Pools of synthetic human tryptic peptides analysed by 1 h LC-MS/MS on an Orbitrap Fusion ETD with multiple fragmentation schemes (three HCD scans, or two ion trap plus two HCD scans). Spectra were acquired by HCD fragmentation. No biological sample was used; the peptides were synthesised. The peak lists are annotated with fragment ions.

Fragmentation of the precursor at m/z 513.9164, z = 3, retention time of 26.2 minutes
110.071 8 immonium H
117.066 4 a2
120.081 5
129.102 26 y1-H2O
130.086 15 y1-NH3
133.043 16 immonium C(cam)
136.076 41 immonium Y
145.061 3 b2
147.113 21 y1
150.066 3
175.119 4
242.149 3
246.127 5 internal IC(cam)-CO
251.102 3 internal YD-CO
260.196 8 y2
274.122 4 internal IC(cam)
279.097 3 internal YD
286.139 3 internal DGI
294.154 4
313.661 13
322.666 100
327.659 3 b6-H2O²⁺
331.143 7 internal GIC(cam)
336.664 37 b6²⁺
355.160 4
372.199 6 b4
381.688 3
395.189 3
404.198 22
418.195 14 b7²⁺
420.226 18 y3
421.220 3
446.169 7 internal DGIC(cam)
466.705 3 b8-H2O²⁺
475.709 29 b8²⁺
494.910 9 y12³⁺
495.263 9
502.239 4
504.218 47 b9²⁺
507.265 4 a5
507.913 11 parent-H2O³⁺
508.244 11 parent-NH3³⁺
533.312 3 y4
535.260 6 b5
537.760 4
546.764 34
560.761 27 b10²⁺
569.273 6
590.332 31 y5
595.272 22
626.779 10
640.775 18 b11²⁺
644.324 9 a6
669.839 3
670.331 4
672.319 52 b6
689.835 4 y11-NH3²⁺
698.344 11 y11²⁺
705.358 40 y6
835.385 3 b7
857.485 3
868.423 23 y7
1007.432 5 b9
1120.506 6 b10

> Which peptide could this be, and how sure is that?
GSARYHYDGIC(cam)IK (prob. 99%)